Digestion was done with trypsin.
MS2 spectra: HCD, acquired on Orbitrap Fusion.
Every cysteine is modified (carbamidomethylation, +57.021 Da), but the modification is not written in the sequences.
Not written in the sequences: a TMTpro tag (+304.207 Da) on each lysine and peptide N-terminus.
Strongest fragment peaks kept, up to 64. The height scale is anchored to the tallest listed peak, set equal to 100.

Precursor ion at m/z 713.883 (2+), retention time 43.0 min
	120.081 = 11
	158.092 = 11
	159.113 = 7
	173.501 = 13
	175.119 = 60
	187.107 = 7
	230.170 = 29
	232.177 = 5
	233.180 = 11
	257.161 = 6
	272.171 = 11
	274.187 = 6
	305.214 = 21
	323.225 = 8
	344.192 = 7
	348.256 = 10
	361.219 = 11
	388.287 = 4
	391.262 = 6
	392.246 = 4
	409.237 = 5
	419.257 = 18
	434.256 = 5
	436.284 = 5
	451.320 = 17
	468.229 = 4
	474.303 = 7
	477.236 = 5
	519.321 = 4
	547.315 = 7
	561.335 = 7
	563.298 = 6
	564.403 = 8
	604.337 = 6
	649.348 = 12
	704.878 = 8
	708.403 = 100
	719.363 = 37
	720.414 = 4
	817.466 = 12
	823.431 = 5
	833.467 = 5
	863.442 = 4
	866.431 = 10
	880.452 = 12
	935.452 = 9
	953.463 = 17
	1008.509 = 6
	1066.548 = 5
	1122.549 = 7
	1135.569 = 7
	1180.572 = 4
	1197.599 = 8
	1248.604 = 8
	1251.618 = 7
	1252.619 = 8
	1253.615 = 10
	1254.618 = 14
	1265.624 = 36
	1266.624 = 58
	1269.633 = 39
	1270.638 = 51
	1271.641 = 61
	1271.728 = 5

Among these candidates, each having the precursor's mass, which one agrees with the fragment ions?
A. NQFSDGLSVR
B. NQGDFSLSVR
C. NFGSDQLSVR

B fits best. For the b and y ions, the match counts are 10 for A, 16 for B and 8 for C.

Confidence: 99%
Peak assignments: 120.081 -> immonium F, 158.092 -> y1-NH3, 159.113 -> internal-SV-CO, 175.119 -> y1, 187.107 -> internal-SV, 257.161 -> y2-NH3, 274.187 -> y2, 305.214 -> whole tag, 344.192 -> y3-NH3, 361.219 -> y3, 391.262 -> a1, 419.257 -> b1, 474.303 -> y4, 519.321 -> a2, 547.315 -> b2, 561.335 -> y5, 604.337 -> b3, 704.878 -> p-H2O++, 708.403 -> y6, 719.363 -> b4, 823.431 -> y7, 866.431 -> b5, 880.452 -> y8, 935.452 -> b6-H2O, 953.463 -> b6, 1008.509 -> y9, 1066.548 -> b7, 1135.569 -> b8-H2O